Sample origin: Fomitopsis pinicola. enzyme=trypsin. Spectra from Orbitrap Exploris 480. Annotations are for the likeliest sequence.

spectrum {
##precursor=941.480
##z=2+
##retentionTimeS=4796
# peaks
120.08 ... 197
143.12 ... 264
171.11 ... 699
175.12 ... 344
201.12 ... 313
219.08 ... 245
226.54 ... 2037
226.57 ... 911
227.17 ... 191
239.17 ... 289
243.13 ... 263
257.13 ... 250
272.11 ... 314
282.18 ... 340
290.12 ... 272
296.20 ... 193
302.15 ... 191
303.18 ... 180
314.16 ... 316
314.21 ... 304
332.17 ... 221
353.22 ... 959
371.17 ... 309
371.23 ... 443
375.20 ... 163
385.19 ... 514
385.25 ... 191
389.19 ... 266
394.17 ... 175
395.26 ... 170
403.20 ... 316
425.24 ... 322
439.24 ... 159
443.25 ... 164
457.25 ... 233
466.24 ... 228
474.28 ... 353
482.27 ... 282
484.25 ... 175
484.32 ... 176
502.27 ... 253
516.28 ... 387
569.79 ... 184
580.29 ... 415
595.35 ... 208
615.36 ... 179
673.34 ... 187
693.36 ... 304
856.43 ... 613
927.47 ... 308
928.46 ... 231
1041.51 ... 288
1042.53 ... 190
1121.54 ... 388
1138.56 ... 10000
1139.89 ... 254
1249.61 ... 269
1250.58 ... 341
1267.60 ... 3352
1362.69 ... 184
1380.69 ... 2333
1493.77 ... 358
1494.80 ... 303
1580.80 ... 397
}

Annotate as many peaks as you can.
{"175.12": "y1 +R", "303.18": "y2 +Q", "466.24": "y3 +Y", "580.29": "y4 +N", "693.36": "y5 +I", "856.43": "y6 +Y", "927.47": "y7 +A", "1041.51": "y8 +N", "1138.56": "y9 +P", "569.79": "y9²⁺", "1267.60": "y10 +E", "1380.69": "y11 +L", "1493.77": "y12 +L", "1580.80": "y13 +S", "171.11": "b2 +VA", "302.15": "b3 +M", "389.19": "b4 +S", "502.27": "b5 +L", "615.36": "b6 +L", "1121.54": "y9-NH3", "1249.61": "y10-H2O", "1250.58": "y10-NH3", "1362.69": "y11-H2O", "371.17": "b4-H2O", "143.12": "a2", "474.28": "a5", "201.12": "internal-SL", "219.08": "internal-MS", "227.17": "internal-LL", "243.13": "internal-LE", "272.11": "internal-AMS-H2O", "290.12": "internal-AMS", "296.20": "internal-SLL-H2O", "314.16": "internal-MSL-H2O", "314.21": "internal-SLL", "332.17": "internal-MSL", "403.20": "internal-AMSL", "443.25": "internal-SLLE"}

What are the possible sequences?
VAMSLLEPNAYINYQR
Confidence in the match: 99%

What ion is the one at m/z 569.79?
m/z 569.79 = y9²⁺; the last 9 residues (PNAYINYQR), charge 2+.

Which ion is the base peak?
The peak at m/z 1138.56 is assigned to y9, which represents the last 9 residues (PNAYINYQR), charge 1+.

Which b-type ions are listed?
b2, b3, b4, b5 and b6.